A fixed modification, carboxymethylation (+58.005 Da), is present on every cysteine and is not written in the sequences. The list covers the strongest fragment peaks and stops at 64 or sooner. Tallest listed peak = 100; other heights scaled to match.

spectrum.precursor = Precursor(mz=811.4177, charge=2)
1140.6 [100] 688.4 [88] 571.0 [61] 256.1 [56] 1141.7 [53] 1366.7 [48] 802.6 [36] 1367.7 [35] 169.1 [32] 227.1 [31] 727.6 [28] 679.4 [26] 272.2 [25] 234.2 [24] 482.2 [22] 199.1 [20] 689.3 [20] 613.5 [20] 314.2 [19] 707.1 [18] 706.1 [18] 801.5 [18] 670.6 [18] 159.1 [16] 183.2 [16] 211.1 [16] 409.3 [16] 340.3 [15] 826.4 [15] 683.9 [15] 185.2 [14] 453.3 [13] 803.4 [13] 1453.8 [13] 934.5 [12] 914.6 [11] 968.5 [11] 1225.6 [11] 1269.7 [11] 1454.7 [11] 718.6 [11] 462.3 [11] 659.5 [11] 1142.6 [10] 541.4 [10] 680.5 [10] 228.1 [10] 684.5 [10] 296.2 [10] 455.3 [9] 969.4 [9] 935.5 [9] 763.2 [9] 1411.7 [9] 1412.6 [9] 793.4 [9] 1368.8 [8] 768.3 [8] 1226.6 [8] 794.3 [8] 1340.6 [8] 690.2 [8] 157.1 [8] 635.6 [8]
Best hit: PASPEPELLPELDSK
How sure: very strong
Calculated mass: 1620.8247 Da; Matched intensity: 58%; Bonds covered: 9 of 14; Taxon: Mus musculus; Neutral mass: 1620.821 Da; Residues the ladder does not order: P1-A2, P6-E7, P10-E11, L12-D13, S14-K15
Fragment annotation: b2 169.1, y2 234.2, b3 256.1, y4 462.3, b5 482.2, y10²⁺ 571.0, y11²⁺ 635.6, y12²⁺ 683.9, y6 688.4, y6 iso1 689.3, y13²⁺ 727.6, a8 793.4, y7 801.5, precursor-H2O²⁺ 802.6, y8 914.6, b9 934.5, b9 iso1 935.5, y10 1140.6, y10 iso1 1141.7, y11 1269.7, y12 1366.7, y12 iso1 1367.7, y13 1453.8, y13 iso1 1454.7

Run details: The proteins were cleaved with trypsin. Spectra were recorded on Orbitrap Fusion Lumos using HCD fragmentation. Expect fragment mass errors of up to 0.5 m/z.